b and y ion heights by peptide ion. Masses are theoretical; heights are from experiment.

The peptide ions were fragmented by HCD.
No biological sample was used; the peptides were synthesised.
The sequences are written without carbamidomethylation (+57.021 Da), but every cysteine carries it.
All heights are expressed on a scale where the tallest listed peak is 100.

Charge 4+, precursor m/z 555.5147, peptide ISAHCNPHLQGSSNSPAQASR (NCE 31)
175.119,8 [y(1)]
201.123,2 [b(2)]
231.127,2 [y(4)(2+)]
262.151,7 [y(2)]
315.172,61 [y(6)(2+)]
333.188,29 [y(3)]
358.688,2 [y(7)(2+)]
409.219,5 [b(4)]
459.206,7 [b(8)(2+)]
461.247,68 [y(4)]
515.748,3 [b(9)(2+)]
530.907,7 [b(15)(3+)]
532.284,58 [y(5)]
569.250,3 [b(5)]
579.777,14 [b(10)(2+)]
608.288,12 [b(11)(2+)]
629.337,100 [y(6)]
651.804,15 [b(12)(2+)]
683.293,9 [b(6)]
695.320,15 [b(13)(2+)]
716.369,6 [y(7)]
752.341,60 [b(14)(2+)]
795.858,33 [b(15)(2+)]
917.405,8 [b(8)]
1030.489,7 [b(9)]

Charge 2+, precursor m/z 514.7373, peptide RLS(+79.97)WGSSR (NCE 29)
175.119,50 [y(1)]
262.151,10 [y(2)]
270.192,42 [b(2)]
349.183,10 [y(3)]
406.204,22 [y(4)]
592.284,100 [y(5)]
680.292,6 [b(5)]
759.282,13 [y(6)]

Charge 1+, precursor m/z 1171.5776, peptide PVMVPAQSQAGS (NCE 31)
197.128,25 [b(2)]
328.169,28 [b(3)]
427.237,32 [b(4)]
524.290,6 [b(5)]
577.258,8 [y(6)]
595.327,15 [b(6)]
723.386,17 [b(7)]
745.348,100 [y(8)]
810.418,8 [b(8)]
938.476,10 [b(9)]
1009.514,8 [b(10)]

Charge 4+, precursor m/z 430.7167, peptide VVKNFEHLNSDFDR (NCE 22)
175.119,15 [y(1)]
199.144,9 [b(2)]
219.111,16 [y(3)(2+)]
276.624,2 [y(4)(2+)]
290.146,44 [y(2)]
320.140,3 [y(5)(2+)]
361.198,9 [b(9)(3+)]
390.208,4 [b(10)(3+)]
427.730,6 [b(7)(2+)]
428.551,12 [b(11)(3+)]
433.704,1 [y(7)(2+)]
437.214,100 [y(3)]
441.282,2 [b(4)]
484.272,5 [b(8)(2+)]
502.233,14 [y(8)(2+)]
507.908,22 [y(12)(3+)]
540.930,41 [y(13)(3+)]
552.241,12 [y(4)]
584.809,32 [b(10)(2+)]
639.273,6 [y(5)]
640.289,3 [y(10)(2+)]
642.323,40 [b(11)(2+)]
697.310,9 [y(11)(2+)]
753.316,3 [y(6)]
854.452,1 [b(7)]

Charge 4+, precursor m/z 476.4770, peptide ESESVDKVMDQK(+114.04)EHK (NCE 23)
147.113,3 [y(1)]
217.082,4 [b(2)]
284.172,1 [y(2)]
376.854,1 [y(8)(3+)]
392.209,6 [y(5)(2+)]
419.552,4 [y(9)(3+)]
449.723,11 [y(6)(2+)]
457.894,33 [y(10)(3+)]
490.917,28 [y(11)(3+)]
515.243,30 [y(7)(2+)]
519.928,100 [y(12)(3+)]
562.942,27 [y(13)(3+)]
564.777,9 [y(8)(2+)]
591.953,17 [y(14)(3+)]
628.824,3 [y(9)(2+)]
686.338,9 [y(10)(2+)]
735.872,2 [y(11)(2+)]
779.388,3 [y(12)(2+)]

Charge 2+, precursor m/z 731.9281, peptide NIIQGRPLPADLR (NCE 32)
175.119,9 [y(1)]
228.134,8 [b(2)]
288.203,100 [y(2)]
341.218,2 [b(3)]
571.320,2 [y(5)]
682.399,4 [b(6)]
781.457,7 [y(7)]
892.536,2 [b(8)]
1175.653,55 [b(11)]
1288.737,1 [b(12)]

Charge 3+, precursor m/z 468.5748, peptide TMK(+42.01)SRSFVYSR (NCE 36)
175.119,28 [y(1)]
233.095,3 [b(2)]
262.151,8 [y(2)]
403.201,2 [b(3)]
425.214,21 [y(3)]
457.746,2 [y(7)(2+)]
501.262,35 [y(8)(2+)]
524.283,12 [y(4)]
586.315,100 [y(9)(2+)]
651.835,47 [y(10)(2+)]
671.351,7 [y(5)]
758.383,17 [y(6)]
880.435,2 [b(7)]